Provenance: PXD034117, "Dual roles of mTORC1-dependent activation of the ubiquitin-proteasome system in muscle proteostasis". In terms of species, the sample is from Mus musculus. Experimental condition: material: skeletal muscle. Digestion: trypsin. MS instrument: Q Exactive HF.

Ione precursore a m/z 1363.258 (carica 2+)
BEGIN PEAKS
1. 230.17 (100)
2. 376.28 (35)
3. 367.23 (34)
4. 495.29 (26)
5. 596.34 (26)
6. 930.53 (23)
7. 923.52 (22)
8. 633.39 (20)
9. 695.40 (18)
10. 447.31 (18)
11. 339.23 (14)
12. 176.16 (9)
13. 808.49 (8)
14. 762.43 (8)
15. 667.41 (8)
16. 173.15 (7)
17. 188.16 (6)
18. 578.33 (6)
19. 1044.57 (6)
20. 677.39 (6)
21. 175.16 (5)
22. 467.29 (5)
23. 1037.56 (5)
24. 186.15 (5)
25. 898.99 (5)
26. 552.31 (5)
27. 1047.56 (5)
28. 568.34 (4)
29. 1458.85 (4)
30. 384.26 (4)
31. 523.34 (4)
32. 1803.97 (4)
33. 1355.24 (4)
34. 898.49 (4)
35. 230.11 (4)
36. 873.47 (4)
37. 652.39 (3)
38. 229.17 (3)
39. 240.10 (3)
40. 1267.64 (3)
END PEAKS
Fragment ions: 376.28 -> y(1), 447.31 -> y(2), 633.39 -> y(3), 762.43 -> y(4), 930.53 -> y(6), 1044.57 -> y(7), 1458.85 -> y(9), 367.23 -> b(1), 495.29 -> b(2), 596.34 -> b(3), 695.40 -> b(4), 808.49 -> b(5), 923.52 -> b(6), 1037.56 -> b(7), 1267.64 -> b(9), 898.49 -> b(12)^2+, 578.33 -> b(3)-18, 677.39 -> b(4)-18, 339.23 -> a(1), 467.29 -> a(2), 568.34 -> a(3), 667.41 -> a(4), 230.11 -> internal QT, 230.17 -> intact tag, 898.99 -> b(12)^2+ 13C
Candidate peptides:
* (tmt)-HQTVLDNTEGK(tmt)NPAEWAK(tmt) 99%
Mods: a TMT 6/10/11-plex tag on the N-terminus, a TMT 6/10/11-plex tag on K11 and a TMT 6/10/11-plex tag on K18
Formula: C112[13C]12H196N29[15N]3O36
Calculated monoisotopic mass: 2724.4804 Da
Explained intensity: 85%
Neutral mass: 2724.501 Da
Residues whose order the peaks leave open: T8-E9, G10-K11, P13-A14